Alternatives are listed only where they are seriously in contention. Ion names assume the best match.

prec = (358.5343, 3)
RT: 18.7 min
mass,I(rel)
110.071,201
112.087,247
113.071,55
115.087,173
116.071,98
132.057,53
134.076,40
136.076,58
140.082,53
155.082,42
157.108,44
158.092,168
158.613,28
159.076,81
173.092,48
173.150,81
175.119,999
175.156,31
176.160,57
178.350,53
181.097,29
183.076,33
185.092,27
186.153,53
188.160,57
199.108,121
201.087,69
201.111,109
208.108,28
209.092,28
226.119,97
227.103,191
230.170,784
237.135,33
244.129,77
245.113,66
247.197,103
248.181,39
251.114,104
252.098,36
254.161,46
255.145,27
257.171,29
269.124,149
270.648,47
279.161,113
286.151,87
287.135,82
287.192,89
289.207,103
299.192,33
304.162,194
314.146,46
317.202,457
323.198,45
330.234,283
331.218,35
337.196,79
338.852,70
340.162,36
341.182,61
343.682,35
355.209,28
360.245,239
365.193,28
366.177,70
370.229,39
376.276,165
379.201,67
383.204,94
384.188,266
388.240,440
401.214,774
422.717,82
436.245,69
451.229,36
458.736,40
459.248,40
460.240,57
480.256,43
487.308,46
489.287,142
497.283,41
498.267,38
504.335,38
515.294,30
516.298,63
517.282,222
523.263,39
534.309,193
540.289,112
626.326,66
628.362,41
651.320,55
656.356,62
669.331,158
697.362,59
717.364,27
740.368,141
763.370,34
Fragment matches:
m/z 112.087: imm(R-17)
m/z 157.108: y1-18
m/z 158.092: y1-17
m/z 173.092: int. AE-28
m/z 175.119: y1
m/z 183.076: int. AE-18
m/z 199.108: int. PE-28
m/z 201.087: int. AE
m/z 201.111: y3^2
m/z 209.092: int. PE-18
m/z 227.103: int. PE
m/z 230.170: cleaved tag
m/z 254.161: int. RP
m/z 270.648: y4-17^2
m/z 279.161: y4^2
m/z 286.151: y2-18
m/z 287.135: y2-17
m/z 289.207: a1
m/z 304.162: y2
m/z 317.202: b1
m/z 337.196: b4^2
m/z 343.682: y5^2
m/z 360.245: a2
m/z 370.229: b2-18
m/z 379.201: y6^2
m/z 383.204: y3-18
m/z 384.188: y3-17
m/z 388.240: b2
m/z 401.214: y3
m/z 489.287: a3
m/z 517.282: b3
m/z 540.289: y4-17
m/z 656.356: b4-17
m/z 669.331: y5-17
m/z 740.368: y6-17
Peptide: (tmt)-SAERPER
Chance of being right: 0.99
Modified residues: a TMT 6/10/11-plex tag on the N-terminus | Formula: C41[13C]4H77N14[15N]O15 | Error: -1.6 ppm | Share of listed intensity explained: 62% | Bond coverage: 6 of 6 | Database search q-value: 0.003 | Precursor neutral mass: 1072.581 Da | Residues the ladder does not order: none

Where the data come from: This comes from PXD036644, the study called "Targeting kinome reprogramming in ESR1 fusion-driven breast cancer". The study's record names Homo sapiens and Mus musculus. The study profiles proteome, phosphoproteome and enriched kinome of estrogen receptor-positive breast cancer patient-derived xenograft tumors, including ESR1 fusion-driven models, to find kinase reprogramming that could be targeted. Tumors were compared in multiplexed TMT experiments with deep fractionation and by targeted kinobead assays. The sample: material: patient-derived xenograft tumor; clinical group: ER-positive breast cancer; fraction: 05. Enzyme: trypsin. The instrument was LTQ Orbitrap, and the fragmentation method was HCD.